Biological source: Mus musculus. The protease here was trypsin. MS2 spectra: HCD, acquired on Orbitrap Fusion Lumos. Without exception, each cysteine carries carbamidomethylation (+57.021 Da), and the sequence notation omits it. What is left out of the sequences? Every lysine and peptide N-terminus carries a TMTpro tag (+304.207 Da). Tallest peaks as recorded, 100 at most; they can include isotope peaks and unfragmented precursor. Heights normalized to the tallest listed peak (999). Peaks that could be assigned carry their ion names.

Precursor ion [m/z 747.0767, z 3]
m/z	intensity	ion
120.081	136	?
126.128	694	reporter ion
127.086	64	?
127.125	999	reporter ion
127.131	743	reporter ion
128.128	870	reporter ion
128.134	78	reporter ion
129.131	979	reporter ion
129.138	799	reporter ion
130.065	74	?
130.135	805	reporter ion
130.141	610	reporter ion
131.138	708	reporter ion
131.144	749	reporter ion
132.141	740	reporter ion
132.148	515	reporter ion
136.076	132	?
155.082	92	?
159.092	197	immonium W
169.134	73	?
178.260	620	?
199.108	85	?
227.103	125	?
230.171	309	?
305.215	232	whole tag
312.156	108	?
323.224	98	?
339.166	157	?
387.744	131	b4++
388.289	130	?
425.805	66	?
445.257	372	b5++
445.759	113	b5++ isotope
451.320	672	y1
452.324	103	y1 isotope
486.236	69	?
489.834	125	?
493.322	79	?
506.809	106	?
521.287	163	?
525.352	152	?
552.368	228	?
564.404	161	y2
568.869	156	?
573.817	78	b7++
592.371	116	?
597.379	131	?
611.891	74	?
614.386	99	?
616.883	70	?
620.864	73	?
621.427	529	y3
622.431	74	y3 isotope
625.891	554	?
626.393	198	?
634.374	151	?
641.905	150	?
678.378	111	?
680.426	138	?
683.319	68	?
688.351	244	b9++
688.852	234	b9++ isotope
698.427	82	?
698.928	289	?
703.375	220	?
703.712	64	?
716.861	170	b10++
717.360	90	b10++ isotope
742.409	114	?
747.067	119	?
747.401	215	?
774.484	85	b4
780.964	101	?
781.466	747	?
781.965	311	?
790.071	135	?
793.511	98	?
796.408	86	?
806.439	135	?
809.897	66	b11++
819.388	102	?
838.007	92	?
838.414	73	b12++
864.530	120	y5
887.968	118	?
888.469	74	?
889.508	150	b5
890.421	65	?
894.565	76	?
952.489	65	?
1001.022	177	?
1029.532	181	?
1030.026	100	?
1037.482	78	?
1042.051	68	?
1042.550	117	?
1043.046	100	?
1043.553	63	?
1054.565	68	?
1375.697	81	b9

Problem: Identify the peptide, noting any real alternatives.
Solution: RVVDDWANDGWGLK (firm)

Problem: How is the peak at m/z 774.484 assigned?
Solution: The ion b4 gives the peak at m/z 774.484; it corresponds to the first 4 residues (RVVD), charge 1+.

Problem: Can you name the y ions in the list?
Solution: y1, y2, y3 and y5.